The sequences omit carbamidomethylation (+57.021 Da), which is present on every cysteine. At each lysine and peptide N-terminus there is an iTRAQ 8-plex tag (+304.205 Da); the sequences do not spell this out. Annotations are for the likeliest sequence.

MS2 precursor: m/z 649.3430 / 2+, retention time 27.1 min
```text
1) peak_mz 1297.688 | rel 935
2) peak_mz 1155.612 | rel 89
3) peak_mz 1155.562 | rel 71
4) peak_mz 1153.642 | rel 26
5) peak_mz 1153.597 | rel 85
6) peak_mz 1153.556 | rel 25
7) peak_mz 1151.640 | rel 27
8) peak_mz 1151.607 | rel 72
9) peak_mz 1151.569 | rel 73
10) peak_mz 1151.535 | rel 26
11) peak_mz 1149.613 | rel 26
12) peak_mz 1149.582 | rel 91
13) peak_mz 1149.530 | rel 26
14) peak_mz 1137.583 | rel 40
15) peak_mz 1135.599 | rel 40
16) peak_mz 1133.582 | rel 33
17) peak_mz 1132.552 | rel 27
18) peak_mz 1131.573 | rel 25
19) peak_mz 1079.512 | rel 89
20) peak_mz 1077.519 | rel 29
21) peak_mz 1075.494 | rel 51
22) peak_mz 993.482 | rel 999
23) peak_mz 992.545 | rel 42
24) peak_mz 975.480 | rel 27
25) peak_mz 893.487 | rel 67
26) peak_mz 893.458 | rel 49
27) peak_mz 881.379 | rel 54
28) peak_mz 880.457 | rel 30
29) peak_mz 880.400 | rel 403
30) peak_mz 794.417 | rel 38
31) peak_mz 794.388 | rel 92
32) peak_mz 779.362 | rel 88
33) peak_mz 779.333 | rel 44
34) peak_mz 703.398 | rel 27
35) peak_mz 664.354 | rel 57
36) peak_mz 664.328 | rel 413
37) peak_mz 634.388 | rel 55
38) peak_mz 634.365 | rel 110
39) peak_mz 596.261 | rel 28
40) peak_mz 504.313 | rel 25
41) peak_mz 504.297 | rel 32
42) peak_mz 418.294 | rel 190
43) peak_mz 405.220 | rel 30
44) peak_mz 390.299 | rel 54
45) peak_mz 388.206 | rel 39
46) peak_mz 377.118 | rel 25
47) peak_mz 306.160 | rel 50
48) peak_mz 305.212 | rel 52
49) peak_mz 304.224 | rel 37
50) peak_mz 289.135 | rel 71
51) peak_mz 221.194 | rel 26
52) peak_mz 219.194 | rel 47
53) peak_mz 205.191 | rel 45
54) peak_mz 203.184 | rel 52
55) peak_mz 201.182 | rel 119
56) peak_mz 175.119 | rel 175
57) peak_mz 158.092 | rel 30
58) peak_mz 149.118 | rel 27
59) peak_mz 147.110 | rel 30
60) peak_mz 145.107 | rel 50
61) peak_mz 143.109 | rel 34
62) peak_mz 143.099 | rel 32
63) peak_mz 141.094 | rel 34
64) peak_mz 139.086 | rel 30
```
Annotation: 158.092 is y1-NH3, 175.119 is y1, 289.135 is y2-NH3, 305.212 is whole tag, 306.160 is y2, 388.206 is y3-NH3, 390.299 is a1, 405.220 is y3, 418.294 is b1, 504.297 is y4, 634.365 is b3, 664.328 is y5, 779.362 is y6, 794.388 is b4, 880.400 is y7, 893.458 is b5, 992.545 is b6, 1297.688 is parent
Matches: {"LTDCVVMR": "medium, 65%", "ITDCVVMR": "very low, 35%"}
These differ only by I and L, which have the same mass.

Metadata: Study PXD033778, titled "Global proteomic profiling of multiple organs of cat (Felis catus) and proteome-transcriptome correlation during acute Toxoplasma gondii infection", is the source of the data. The sample under study is from Felis catus. Enzyme used for proteolysis: trypsin. Spectra were acquired on TripleTOF 5600.